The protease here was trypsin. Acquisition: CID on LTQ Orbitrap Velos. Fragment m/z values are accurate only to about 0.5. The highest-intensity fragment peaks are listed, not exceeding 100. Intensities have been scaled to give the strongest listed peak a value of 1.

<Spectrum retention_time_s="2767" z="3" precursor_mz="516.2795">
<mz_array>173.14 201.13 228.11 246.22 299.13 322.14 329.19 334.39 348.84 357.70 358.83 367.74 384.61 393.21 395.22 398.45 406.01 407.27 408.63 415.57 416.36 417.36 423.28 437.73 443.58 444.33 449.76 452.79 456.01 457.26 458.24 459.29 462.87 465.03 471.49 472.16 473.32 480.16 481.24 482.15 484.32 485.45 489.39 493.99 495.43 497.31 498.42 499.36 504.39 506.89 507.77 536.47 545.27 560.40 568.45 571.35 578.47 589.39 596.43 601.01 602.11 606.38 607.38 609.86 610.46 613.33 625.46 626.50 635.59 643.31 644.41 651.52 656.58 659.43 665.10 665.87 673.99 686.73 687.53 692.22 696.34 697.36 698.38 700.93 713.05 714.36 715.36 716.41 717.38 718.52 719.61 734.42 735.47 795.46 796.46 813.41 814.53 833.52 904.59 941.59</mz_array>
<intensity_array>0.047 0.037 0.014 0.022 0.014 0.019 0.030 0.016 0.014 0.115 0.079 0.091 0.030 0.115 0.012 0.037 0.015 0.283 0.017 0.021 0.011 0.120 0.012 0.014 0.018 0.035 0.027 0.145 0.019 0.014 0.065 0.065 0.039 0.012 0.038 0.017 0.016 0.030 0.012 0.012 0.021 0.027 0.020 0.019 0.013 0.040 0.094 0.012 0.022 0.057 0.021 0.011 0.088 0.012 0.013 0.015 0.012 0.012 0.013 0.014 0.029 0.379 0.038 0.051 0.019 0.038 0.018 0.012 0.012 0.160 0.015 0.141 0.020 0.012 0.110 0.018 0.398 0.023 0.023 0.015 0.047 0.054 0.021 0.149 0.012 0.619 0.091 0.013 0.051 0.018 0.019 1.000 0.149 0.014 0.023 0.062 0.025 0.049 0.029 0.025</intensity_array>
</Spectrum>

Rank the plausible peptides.
SLQEGQAVQFNVVK
Assignment confidence: confident

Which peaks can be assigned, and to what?
734.42 (y6), 714.36 (b7), 673.99 (y12++), 606.38 (y5), 407.27 (b8++), 643.31 (b6), 700.93 (b13++), 735.47 (y6 isotope), 452.79 (y8++), 651.52 (b12++), 417.36 (y7++), 357.70 (b7++), 665.10 (y12-H2O++), 715.36 (b7 isotope), 367.74 (y6++), 545.27 (y10++ or b10++), 459.29 (y4), 458.24 (b4), 813.41 (b8), 697.36 (b7-NH3), 609.86 (y11++), 717.38 (y6-NH3), 833.52 (y7), 696.34 (b7-H2O), 497.31 (b5-H2O), 607.38 (y5 isotope), 201.13 (b2), 329.19 (b3), 904.59 (y8), 941.59 (b9), 814.53 (b8 isotope), 246.22 (y2), 698.38 (b7-NH3 isotope), 718.52 (y6-NH3 isotope), 644.41 (b6 isotope)

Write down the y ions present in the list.
y2, y4, y5, y6, y7, y8, y11 and y12.

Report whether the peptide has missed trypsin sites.
Missed sites: 0.